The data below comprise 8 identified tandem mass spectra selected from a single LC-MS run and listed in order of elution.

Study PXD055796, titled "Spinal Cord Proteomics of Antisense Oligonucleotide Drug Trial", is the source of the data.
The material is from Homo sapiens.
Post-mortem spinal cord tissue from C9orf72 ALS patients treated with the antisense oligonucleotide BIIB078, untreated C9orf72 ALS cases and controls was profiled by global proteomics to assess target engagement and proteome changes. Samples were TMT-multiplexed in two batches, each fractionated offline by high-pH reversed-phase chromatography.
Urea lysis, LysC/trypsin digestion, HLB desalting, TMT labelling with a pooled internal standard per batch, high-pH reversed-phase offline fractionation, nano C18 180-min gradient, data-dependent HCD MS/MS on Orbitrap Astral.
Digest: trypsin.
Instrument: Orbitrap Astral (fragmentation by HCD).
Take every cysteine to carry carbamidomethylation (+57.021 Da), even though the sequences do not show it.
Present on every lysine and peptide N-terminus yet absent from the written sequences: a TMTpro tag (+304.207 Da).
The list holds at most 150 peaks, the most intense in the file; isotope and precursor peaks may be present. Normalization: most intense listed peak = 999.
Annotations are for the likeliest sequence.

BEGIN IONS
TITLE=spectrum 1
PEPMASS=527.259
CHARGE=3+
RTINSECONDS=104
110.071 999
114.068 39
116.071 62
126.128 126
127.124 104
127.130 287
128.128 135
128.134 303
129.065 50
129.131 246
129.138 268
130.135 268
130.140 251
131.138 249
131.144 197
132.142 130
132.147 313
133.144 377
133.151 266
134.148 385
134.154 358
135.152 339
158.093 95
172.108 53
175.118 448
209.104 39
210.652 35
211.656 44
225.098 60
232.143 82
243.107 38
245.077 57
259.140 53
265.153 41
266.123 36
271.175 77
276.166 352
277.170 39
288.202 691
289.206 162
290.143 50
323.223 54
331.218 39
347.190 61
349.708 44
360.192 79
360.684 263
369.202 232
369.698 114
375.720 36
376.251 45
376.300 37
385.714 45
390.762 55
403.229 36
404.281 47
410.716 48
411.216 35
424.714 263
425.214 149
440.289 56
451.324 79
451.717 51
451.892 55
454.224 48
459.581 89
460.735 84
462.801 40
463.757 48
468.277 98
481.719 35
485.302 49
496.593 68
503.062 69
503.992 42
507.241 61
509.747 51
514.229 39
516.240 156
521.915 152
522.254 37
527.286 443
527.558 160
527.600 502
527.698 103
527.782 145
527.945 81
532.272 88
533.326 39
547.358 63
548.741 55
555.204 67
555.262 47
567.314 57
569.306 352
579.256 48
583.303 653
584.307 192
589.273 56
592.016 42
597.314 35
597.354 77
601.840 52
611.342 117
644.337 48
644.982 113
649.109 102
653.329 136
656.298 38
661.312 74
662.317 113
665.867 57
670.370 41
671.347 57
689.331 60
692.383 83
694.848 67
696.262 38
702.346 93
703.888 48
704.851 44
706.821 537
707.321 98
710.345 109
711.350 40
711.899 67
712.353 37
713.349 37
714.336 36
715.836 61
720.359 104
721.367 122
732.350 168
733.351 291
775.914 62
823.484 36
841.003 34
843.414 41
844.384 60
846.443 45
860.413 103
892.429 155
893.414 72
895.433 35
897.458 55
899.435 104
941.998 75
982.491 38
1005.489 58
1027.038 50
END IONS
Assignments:
  175.118 y1 +R
  288.202 y2 +L
  403.229 y3 +D
  532.272 y4 +E
  661.312 y5 +E
  732.350 y6 +A
  860.413 y7 +Q
  468.277 b1 +Y
  583.303 b2 +D
  720.359 b3 +H
  360.684 b3²⁺
  424.714 b4²⁺ +Q
  589.273 b7²⁺ +AEE
  158.093 y1-NH3
  271.175 y2-NH3
  714.336 y6-H2O
  702.346 b3-H2O
  451.717 b5-NH3²⁺
  516.240 b6-NH3²⁺
  245.077 int(ED)
  266.123 int(HQ)
  110.071 immonium H
  126.128 tag reporter
  127.124 tag reporter
  127.130 tag reporter
  128.128 tag reporter
  128.134 tag reporter
  129.131 tag reporter
  129.138 tag reporter
  130.135 tag reporter
  130.140 tag reporter
  131.138 tag reporter
  131.144 tag reporter
  132.142 tag reporter
  132.147 tag reporter
  133.144 tag reporter
  133.151 tag reporter
  134.148 tag reporter
  134.154 tag reporter
  135.152 tag reporter
  289.206 y2 13C
  425.214 b4²⁺ 13C
  584.307 b2 13C
Suggested sequence: YDHQAEEDLR, secure
Monoisotopic mass: 1578.7599 Da
Matched intensity: 52%

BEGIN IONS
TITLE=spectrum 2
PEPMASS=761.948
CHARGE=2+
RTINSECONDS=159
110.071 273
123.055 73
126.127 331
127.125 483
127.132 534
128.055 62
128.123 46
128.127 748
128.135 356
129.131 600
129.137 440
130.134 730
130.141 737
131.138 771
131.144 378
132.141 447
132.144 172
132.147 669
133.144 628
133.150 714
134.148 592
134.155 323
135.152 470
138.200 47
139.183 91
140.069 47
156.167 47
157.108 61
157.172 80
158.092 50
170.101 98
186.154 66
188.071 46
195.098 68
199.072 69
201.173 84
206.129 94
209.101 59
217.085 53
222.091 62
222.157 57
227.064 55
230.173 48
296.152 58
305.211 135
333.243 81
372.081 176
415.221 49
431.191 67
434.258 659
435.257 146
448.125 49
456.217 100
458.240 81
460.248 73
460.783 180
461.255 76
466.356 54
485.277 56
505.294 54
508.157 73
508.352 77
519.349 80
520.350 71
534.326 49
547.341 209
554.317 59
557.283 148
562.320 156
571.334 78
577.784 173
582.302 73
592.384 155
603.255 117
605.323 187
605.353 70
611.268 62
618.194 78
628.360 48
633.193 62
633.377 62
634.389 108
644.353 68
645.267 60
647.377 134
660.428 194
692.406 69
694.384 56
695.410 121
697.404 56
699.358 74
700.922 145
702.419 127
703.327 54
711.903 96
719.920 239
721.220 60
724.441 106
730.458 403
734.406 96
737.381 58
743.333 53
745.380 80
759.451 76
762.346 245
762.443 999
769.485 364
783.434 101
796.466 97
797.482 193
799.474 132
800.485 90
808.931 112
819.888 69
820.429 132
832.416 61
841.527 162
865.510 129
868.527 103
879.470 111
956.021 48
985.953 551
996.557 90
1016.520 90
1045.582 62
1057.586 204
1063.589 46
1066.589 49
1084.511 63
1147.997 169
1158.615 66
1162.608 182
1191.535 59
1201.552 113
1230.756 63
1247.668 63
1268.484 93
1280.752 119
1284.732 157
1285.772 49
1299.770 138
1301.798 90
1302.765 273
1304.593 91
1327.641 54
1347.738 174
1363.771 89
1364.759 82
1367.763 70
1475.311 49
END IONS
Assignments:
  508.352 y2 +GK
  434.258 b1 +E
  547.341 b2 +I
  660.428 b3 +L
  797.482 b4 +H
  868.527 b5 +A
  799.474 y5-CH4SO
  519.349 a2
  110.071 immonium H
  126.127 tag reporter
  127.125 tag reporter
  127.132 tag reporter
  128.123 tag reporter
  128.127 tag reporter
  128.135 tag reporter
  129.131 tag reporter
  129.137 tag reporter
  130.134 tag reporter
  130.141 tag reporter
  131.138 tag reporter
  131.144 tag reporter
  132.141 tag reporter
  132.144 tag reporter
  132.147 tag reporter
  133.144 tag reporter
  133.150 tag reporter
  134.148 tag reporter
  134.155 tag reporter
  135.152 tag reporter
  435.257 b1 13C
Suggested sequence: EILHAM[Oxidation]GK, probable
Monoisotopic mass: 1521.8834 Da
Matched intensity: 49%

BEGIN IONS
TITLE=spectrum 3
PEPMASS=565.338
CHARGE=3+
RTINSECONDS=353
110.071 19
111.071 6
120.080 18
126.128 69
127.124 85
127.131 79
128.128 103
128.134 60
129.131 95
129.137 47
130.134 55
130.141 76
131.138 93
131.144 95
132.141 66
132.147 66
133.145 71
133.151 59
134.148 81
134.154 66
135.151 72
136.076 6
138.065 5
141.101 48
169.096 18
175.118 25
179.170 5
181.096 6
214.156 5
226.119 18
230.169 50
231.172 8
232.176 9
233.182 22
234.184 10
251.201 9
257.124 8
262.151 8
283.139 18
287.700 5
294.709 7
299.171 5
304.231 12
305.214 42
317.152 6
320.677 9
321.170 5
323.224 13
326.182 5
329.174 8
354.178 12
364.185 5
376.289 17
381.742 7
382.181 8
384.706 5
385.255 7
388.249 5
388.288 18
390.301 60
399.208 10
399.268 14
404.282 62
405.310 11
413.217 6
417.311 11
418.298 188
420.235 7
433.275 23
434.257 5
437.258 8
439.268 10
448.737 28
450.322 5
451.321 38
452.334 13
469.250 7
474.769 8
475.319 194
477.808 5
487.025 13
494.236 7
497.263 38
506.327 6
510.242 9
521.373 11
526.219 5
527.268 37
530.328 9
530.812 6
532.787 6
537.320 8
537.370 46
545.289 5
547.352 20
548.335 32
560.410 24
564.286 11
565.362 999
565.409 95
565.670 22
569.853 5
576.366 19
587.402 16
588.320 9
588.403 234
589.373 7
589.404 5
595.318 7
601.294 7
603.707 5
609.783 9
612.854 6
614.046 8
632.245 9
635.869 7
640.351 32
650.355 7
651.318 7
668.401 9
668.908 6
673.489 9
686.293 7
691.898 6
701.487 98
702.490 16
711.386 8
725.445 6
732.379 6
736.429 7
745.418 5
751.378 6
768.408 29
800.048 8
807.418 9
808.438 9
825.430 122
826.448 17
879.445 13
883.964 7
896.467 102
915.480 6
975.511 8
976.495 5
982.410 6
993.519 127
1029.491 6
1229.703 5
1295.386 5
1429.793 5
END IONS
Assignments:
  175.118 y1 +R
  262.151 y2 +S
  399.208 y3 +H
  527.268 y4 +Q
  640.351 y5 +L
  320.677 y5²⁺
  711.386 y6 +A
  768.408 y7 +G
  384.706 y7²⁺
  825.430 y8 +G
  413.217 y8²⁺
  896.467 y9 +A
  448.737 y9²⁺
  993.519 y10 +P
  497.263 y10²⁺
  404.282 b1 +V
  475.319 b2 +A
  588.403 b3 +L
  701.487 b4 +L
  382.181 y3-NH3
  510.242 y4-NH3
  751.378 y7-NH3
  807.418 y8-H2O
  879.445 y9-NH3
  975.511 y10-H2O
  976.495 y10-NH3
  545.289 y11-NH3²⁺
  376.289 a1
  560.410 a3
  673.489 a4
  141.101 int(PA-CO)
  169.096 int(PA)
  226.119 int(PAG)
  257.124 int(AGGA)
  283.139 int(PAGG)
  299.171 int(GGAL)
  354.178 int(PAGGA)
  110.071 immonium H
  305.214 whole tag
  126.128 tag reporter
  127.124 tag reporter
  127.131 tag reporter
  128.128 tag reporter
  128.134 tag reporter
  129.131 tag reporter
  129.137 tag reporter
  130.134 tag reporter
  130.141 tag reporter
  131.138 tag reporter
  131.144 tag reporter
  132.141 tag reporter
  132.147 tag reporter
  133.145 tag reporter
  133.151 tag reporter
  134.148 tag reporter
  134.154 tag reporter
  135.151 tag reporter
  589.404 b3 13C
  702.490 b4 13C
Suggested sequence: VALLPAGGALQHSR, secure
Monoisotopic mass: 1692.9960 Da
Matched intensity: 56%

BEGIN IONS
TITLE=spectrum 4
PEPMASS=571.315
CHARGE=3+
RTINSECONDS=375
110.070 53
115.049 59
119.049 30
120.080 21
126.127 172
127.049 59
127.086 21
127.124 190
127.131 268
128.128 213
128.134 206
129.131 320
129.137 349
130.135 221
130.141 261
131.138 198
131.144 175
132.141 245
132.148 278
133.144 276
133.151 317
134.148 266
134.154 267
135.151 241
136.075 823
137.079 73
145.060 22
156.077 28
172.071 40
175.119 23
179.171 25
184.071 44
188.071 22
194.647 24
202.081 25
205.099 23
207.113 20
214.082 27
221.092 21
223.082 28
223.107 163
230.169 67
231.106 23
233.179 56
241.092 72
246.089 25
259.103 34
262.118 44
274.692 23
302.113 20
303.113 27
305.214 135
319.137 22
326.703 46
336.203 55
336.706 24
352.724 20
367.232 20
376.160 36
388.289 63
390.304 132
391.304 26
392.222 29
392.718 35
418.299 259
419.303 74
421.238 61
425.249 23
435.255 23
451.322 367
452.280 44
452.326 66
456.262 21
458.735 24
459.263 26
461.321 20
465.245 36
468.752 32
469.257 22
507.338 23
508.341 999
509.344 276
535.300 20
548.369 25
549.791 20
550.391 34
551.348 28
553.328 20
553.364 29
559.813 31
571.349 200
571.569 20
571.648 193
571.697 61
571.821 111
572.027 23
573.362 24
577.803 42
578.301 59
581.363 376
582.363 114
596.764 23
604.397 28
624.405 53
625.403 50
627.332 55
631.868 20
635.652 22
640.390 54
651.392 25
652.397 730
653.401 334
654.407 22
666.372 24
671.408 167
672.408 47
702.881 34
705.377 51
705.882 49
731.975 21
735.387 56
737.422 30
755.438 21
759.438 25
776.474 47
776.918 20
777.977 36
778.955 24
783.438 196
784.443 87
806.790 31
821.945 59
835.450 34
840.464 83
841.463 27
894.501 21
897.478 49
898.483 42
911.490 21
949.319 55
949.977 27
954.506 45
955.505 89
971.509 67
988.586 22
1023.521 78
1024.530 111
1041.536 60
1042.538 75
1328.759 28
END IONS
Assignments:
  451.322 y1 +K
  508.341 y2 +G
  671.408 y3 +Y
  336.203 y3²⁺
  418.299 b1 +I
  581.363 b2 +Y
  652.397 b3 +A
  783.438 b4 +M
  840.464 b5 +G
  897.478 b6 +G
  954.506 b7 +G
  1041.536 b8 +S
  911.490 y7-H2O
  1042.538 y8-H2O
  1023.521 b8-H2O
  390.304 a1
  553.364 a2
  624.405 a3
  115.049 int(GG)
  127.049 int(GS-H2O)
  145.060 int(GS)
  172.071 int(GGG)
  184.071 int(GGS-H2O)
  202.081 int(GGS)
  221.092 int(YG)
  246.089 int(MGG)
  259.103 int(GGGS)
  303.113 int(MGGG)
  136.075 immonium Y
  305.214 whole tag
  126.127 tag reporter
  127.124 tag reporter
  127.131 tag reporter
  128.128 tag reporter
  128.134 tag reporter
  129.131 tag reporter
  129.137 tag reporter
  130.135 tag reporter
  130.141 tag reporter
  131.138 tag reporter
  131.144 tag reporter
  132.141 tag reporter
  132.148 tag reporter
  133.144 tag reporter
  133.151 tag reporter
  134.148 tag reporter
  134.154 tag reporter
  135.151 tag reporter
  137.079 immonium Y 13C
  336.706 y3²⁺ 13C
  391.304 a1 13C
  419.303 b1 13C
  452.326 y1 13C
  509.344 y2 13C
  582.363 b2 13C
  653.401 b3 13C
  654.407 b3 13C2
  672.408 y3 13C
  784.443 b4 13C
  841.463 b5 13C
  898.483 b6 13C
Suggested sequence: IYAMGGGSYGK, secure
Monoisotopic mass: 1710.9260 Da
Matched intensity: 75%

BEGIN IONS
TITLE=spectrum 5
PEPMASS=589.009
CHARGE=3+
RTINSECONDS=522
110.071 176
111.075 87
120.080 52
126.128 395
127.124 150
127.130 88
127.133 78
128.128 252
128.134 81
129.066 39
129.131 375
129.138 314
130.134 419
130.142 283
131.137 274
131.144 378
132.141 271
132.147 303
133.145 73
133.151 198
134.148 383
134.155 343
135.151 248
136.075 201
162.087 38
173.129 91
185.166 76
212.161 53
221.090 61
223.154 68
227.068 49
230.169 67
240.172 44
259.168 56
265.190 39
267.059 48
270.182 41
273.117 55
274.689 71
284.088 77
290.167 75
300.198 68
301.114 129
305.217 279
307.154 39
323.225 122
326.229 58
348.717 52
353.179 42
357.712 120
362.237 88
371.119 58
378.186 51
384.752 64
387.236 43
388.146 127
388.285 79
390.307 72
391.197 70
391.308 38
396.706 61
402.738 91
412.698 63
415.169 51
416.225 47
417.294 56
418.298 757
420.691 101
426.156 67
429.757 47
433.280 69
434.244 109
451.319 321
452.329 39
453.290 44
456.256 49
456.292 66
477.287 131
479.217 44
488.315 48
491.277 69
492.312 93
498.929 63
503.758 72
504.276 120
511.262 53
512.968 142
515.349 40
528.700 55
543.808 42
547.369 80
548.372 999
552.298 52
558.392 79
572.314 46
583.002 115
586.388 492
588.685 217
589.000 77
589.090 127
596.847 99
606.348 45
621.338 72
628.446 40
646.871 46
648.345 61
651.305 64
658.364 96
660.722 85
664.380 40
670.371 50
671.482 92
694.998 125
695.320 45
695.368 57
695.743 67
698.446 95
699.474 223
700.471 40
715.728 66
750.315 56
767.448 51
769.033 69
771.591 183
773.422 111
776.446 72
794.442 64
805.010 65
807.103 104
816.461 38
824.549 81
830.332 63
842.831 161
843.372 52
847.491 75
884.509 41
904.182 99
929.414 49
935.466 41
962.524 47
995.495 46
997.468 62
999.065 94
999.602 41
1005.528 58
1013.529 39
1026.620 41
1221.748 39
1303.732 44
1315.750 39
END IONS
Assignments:
  451.319 y1 +K
  548.372 y2 +P
  274.689 y2²⁺
  794.442 y4 +DM
  418.298 b1 +L
  515.349 b2 +P
  586.388 b3 +A
  699.474 b4 +L
  390.307 a1
  558.392 a3
  583.002 prec-H2O³⁺
  273.117 int(SGQ)
  301.114 int(GQD)
  388.146 int(SGQD)
  126.128 tag reporter
  127.124 tag reporter
  127.130 tag reporter
  127.133 tag reporter
  128.128 tag reporter
  128.134 tag reporter
  129.131 tag reporter
  129.138 tag reporter
  130.134 tag reporter
  130.142 tag reporter
  131.137 tag reporter
  131.144 tag reporter
  132.141 tag reporter
  132.147 tag reporter
  133.145 tag reporter
  133.151 tag reporter
  134.148 tag reporter
  134.155 tag reporter
  135.151 tag reporter
  391.308 a1 13C
Suggested sequence: LPALSGQDMPK, secure
Monoisotopic mass: 1764.0101 Da
Matched intensity: 50%

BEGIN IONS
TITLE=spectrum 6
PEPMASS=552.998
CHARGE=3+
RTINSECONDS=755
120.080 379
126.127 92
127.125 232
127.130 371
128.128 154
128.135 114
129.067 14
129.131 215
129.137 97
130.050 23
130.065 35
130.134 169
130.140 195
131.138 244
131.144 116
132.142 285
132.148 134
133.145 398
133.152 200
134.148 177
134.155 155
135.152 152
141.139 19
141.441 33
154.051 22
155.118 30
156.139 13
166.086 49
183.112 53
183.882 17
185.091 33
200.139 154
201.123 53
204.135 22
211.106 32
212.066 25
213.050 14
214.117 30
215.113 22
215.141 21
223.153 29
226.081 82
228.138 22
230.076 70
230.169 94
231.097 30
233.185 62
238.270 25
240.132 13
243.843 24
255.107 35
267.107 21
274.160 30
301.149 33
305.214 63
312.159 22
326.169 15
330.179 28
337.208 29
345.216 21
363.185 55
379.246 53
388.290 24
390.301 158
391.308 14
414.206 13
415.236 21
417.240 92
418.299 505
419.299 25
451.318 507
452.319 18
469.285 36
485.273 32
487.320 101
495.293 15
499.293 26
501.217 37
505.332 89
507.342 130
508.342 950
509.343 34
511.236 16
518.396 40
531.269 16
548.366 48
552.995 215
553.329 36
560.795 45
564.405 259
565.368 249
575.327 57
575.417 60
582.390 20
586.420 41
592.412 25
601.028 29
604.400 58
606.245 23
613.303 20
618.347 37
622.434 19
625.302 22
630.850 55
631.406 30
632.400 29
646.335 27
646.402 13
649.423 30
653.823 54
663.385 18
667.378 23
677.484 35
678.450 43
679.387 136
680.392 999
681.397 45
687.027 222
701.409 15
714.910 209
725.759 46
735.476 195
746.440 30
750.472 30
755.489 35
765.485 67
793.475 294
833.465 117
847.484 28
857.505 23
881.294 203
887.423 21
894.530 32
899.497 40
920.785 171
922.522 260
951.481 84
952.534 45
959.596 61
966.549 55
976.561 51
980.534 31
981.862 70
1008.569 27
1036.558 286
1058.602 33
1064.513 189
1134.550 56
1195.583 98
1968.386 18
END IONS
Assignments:
  451.318 y1 +K
  508.342 y2 +G
  735.476 y4 +NL
  418.299 b1 +I
  565.368 b2 +F
  680.392 b3 +D
  793.475 b4 +L
  922.522 b5 +E
  1036.558 b6 +N
  604.400 y3-NH3
  847.484 y5-NH3
  959.596 y6-H2O
  390.301 a1
  765.485 a4
  894.530 a5
  1008.569 a6
  552.995 prec³⁺
  120.080 immonium F
  305.214 whole tag
  126.127 tag reporter
  127.125 tag reporter
  127.130 tag reporter
  128.128 tag reporter
  128.135 tag reporter
  129.131 tag reporter
  129.137 tag reporter
  130.134 tag reporter
  130.140 tag reporter
  131.138 tag reporter
  131.144 tag reporter
  132.142 tag reporter
  132.148 tag reporter
  133.145 tag reporter
  133.152 tag reporter
  134.148 tag reporter
  134.155 tag reporter
  135.152 tag reporter
  391.308 a1 13C
  419.299 b1 13C
  452.319 y1 13C
  509.343 y2 13C
  553.329 prec³⁺ 13C
  681.397 b3 13C
Suggested sequence: IFDLENLGK, secure
Monoisotopic mass: 1655.9744 Da
Matched intensity: 63%

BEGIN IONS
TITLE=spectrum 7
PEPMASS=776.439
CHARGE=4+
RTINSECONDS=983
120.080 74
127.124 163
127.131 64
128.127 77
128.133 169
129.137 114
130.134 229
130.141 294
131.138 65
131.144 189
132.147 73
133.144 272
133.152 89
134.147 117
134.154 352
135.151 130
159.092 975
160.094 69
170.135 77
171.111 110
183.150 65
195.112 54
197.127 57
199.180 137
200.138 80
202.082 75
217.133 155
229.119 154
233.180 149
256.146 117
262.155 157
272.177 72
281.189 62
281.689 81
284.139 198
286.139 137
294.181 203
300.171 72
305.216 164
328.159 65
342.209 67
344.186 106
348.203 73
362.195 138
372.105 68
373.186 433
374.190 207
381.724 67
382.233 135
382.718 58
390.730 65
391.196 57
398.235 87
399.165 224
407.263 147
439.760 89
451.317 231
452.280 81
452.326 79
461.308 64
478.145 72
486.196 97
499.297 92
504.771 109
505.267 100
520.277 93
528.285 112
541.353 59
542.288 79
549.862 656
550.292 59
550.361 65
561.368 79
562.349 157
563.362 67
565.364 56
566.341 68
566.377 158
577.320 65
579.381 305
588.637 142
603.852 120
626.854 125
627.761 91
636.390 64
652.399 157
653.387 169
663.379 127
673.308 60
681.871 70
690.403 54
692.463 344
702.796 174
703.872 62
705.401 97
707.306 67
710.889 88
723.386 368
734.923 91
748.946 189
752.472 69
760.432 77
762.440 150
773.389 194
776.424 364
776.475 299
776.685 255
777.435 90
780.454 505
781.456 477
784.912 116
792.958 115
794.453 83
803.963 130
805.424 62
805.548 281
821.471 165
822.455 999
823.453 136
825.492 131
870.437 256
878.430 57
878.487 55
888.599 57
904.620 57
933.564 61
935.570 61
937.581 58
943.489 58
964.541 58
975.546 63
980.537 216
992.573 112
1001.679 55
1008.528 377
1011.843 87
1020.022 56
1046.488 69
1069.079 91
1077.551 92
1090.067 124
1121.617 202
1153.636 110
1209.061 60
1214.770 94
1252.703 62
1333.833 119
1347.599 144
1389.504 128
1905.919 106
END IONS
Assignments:
  451.317 y1 +K
  579.381 y2 +Q
  692.463 y3 +I
  805.548 y4 +L
  904.620 y5 +V
  1001.679 y6 +P
  549.862 y7²⁺ +P
  748.946 y10²⁺ +PWD
  723.386 b4
  822.455 b5 +V
  1008.528 b6 +W
  1121.617 b7 +L
  561.368 y2-H2O
  562.349 y2-NH3
  541.353 y7-NH3²⁺
  566.341 a3
  980.537 a6
  286.139 int(IDG)
  294.181 int(PPV)
  399.165 int(PWD)
  407.263 int(PPVL)
  486.196 int(SPWD)
  528.285 int(EVWL)
  159.092 immonium W
  305.216 whole tag
  127.124 tag reporter
  127.131 tag reporter
  128.127 tag reporter
  128.133 tag reporter
  129.137 tag reporter
  130.134 tag reporter
  130.141 tag reporter
  131.138 tag reporter
  131.144 tag reporter
  132.147 tag reporter
  133.144 tag reporter
  133.152 tag reporter
  134.147 tag reporter
  134.154 tag reporter
  135.151 tag reporter
  160.094 immonium W 13C
  550.361 y7²⁺ 13C
  823.453 b5 13C
Suggested sequence: TTSEVWLIDGLSPWDPPVLIQK, probable
Monoisotopic mass: 3101.7298 Da
Matched intensity: 44%

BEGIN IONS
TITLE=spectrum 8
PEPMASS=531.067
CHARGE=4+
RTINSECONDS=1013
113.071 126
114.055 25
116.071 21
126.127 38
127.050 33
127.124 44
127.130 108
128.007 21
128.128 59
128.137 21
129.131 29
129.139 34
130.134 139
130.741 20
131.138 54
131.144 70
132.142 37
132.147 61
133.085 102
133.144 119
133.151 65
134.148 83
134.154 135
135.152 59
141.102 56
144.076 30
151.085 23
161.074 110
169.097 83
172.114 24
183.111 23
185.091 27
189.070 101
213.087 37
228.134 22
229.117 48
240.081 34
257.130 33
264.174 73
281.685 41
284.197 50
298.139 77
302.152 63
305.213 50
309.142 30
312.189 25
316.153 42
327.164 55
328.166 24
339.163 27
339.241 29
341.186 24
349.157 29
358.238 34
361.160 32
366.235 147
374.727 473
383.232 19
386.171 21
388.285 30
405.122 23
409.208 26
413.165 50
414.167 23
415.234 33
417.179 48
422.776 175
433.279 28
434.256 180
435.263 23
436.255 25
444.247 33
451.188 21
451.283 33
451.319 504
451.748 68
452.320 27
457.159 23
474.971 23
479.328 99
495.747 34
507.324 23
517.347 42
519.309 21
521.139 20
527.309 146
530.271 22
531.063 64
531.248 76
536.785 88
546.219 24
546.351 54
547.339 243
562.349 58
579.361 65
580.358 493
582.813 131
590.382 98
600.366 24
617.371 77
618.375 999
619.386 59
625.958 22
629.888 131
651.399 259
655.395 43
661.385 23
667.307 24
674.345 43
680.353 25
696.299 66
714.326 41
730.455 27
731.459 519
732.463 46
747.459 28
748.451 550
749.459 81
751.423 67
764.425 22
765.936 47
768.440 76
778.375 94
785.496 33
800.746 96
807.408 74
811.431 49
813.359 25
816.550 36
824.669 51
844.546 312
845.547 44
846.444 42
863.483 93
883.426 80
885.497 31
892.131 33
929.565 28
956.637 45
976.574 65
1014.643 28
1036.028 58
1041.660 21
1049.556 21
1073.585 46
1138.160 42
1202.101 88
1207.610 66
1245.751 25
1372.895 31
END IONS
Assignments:
  451.319 y1 +K
  580.358 y2 +E
  651.399 y3 +A
  748.451 y4 +P
  374.727 y4²⁺
  863.483 y5 +D
  976.574 y6 +L
  582.813 y8²⁺ +GM
  434.256 b1 +E
  547.339 b2 +L
  618.375 b3 +A
  731.459 b4 +I
  844.546 b5 +L
  1014.643 b7 +LG
  562.349 y2-H2O
  281.685 y2-H2O²⁺
  846.444 y5-NH3
  600.366 b3-H2O
  590.382 a3
  816.550 a5
  531.063 prec⁴⁺
  141.102 int(PA-CO)
  161.074 int(GM-CO)
  169.097 int(PA)
  185.091 int(DP-CO)
  189.070 int(GM)
  213.087 int(DP)
  229.117 int(LD)
  284.197 int(LLG)
  298.139 int(PAE)
  302.152 int(LGM)
  413.165 int(DPAE)
  415.234 int(LLGM)
  417.179 int(GMLD)
  305.213 whole tag
  126.127 tag reporter
  127.124 tag reporter
  127.130 tag reporter
  128.128 tag reporter
  128.137 tag reporter
  129.131 tag reporter
  129.139 tag reporter
  130.134 tag reporter
  131.138 tag reporter
  131.144 tag reporter
  132.142 tag reporter
  132.147 tag reporter
  133.144 tag reporter
  133.151 tag reporter
  134.148 tag reporter
  134.154 tag reporter
  135.152 tag reporter
  414.167 int(DPAE) 13C
  435.263 b1 13C
  452.320 y1 13C
  732.463 b4 13C
  749.459 y4 13C
  845.547 b5 13C
Suggested sequence: ELAILLGMLDPAEK, secure
Monoisotopic mass: 2120.2412 Da
Matched intensity: 64%